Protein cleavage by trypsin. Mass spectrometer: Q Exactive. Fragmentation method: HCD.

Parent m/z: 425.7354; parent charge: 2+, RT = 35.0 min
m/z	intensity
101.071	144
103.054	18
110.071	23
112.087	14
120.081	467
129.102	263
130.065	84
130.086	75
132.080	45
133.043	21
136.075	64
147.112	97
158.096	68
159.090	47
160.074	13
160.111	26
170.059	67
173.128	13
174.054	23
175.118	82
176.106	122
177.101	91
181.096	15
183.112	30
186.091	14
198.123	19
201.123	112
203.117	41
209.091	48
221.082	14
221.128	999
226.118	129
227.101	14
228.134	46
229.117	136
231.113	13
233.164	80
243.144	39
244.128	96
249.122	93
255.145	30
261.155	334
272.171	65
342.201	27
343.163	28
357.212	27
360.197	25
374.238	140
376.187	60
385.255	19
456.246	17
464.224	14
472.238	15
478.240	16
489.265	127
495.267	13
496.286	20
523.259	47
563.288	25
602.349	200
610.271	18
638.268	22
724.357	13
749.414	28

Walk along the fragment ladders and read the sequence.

The precursor at m/z 425.7354, charge 2+, has a neutral mass of 849.456 Da.

Reading the y ions from the C-terminus, with water plus a proton (19.018) as the start:
y1 147.112: +128.094 = K
y2 261.155: +114.043 = N
y3 374.238: +113.083 = L/I
y4 489.265: +115.027 = D
y5 602.349: +113.084 = L/I
y6 749.414: +147.065 = F
Spacing between the final y ion and MH+: 101.05 = T

TFLDINK is the matched peptide, and its calculated mass is 849.460 Da. The masses do not tell L from I, so that choice is not read from the ladders.

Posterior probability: 0.99
Matched peaks: 120.081 -> immonium F; 129.102 -> y1-H2O; 130.086 -> y1-NH3; 147.112 -> y1; 201.123 -> int(LD-CO); 221.128 -> a2; 228.134 -> int(IN); 229.117 -> int(LD); 231.113 -> b2-H2O; 243.144 -> y2-H2O; 244.128 -> y2-NH3; 249.122 -> b2; 261.155 -> y2; 342.201 -> int(LDI); 357.212 -> y3-NH3; 374.238 -> y3; 376.187 -> int(FLD); 456.246 -> int(LDIN); 472.238 -> y4-NH3; 489.265 -> y4; 602.349 -> y5; 749.414 -> y6